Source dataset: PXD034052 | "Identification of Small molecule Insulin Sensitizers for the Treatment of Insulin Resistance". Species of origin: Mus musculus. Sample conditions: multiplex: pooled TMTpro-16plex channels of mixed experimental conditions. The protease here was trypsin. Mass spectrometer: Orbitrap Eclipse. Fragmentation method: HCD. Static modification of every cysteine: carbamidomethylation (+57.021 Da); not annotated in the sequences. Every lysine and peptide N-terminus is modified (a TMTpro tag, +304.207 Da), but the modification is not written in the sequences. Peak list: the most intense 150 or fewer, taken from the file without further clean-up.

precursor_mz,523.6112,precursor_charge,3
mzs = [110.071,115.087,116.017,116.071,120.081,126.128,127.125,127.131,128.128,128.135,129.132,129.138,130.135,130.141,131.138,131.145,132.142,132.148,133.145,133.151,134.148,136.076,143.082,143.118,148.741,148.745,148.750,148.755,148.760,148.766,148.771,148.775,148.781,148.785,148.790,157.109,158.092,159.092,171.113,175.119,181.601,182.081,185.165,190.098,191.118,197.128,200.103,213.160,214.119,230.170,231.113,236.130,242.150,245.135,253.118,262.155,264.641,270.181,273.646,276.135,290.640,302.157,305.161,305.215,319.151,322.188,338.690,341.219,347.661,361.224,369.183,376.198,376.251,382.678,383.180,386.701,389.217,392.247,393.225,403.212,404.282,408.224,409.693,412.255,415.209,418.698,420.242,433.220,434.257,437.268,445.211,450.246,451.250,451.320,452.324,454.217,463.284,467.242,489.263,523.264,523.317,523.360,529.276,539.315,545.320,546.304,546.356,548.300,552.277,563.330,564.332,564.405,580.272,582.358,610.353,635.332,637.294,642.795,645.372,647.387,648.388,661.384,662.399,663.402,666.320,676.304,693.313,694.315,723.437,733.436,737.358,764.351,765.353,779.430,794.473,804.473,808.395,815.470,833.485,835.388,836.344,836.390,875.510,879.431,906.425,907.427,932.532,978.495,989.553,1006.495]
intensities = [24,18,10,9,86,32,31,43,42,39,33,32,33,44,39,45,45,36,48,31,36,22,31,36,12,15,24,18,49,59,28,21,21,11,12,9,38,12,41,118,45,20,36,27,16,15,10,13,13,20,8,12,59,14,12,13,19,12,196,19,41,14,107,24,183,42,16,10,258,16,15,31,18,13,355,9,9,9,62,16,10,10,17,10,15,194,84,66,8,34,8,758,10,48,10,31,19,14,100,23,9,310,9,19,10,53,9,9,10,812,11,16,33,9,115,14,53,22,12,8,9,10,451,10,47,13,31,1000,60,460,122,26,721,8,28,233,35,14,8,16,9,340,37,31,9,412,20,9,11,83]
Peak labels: 175.119 y1, 322.188 y2, 393.225 y3, 450.246 y4, 563.330 y5, 662.399 y6, 733.436 y7, 804.473 y8, 875.510 y9, 932.532 y10, 989.553 y11, 420.242 b1, 580.272 b2, 637.294 b3, 694.315 b4, 765.353 b5, 836.390 b6, 907.427 b7, 1006.495 b8, 157.109 y1-18, 158.092 y1-17, 305.161 y2-17, 376.198 y3-17, 433.220 y4-17, 546.304 y5-17, 645.372 y6-17, 676.304 b4-18, 392.247 a1, 552.277 a2, 666.320 a4, 737.358 a5, 808.395 a6, 879.431 a7, 978.495 a8, 115.087 int(AA-28), 143.082 int(AA), 143.118 int(AV-28), 171.113 int(AV), 185.165 int(VL-28), 200.103 int(GAA), 213.160 int(VL), 214.119 int(AAA), 242.150 int(AAV), 270.181 int(VLG), 276.135 int(GAF), 341.219 int(AVLG), 389.217 int(LGAF), 120.081 immonium F, 305.215 tag ion, 126.128 reporter ion, 127.125 reporter ion, 127.131 reporter ion, 128.128 reporter ion, 128.135 reporter ion, 129.132 reporter ion, 129.138 reporter ion, 130.135 reporter ion, 130.141 reporter ion, 131.138 reporter ion, 131.145 reporter ion, 132.142 reporter ion, 132.148 reporter ion, 133.145 reporter ion, 133.151 reporter ion, 134.148 reporter ion, 451.250 y4 isotope, 564.332 y5 isotope, 663.402 y6 isotope
Putative peptide: DCGGAAAVLGAFR
Assignment confidence: 0.99
Also possible: n/a
Formula: C61[13C]7H110N18[15N]2O20S
Bond coverage: 12 of 12
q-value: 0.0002
Protein's organism: Mus musculus
Precursor neutral mass: 1567.812 Da
Order not fixed by the main ion series: none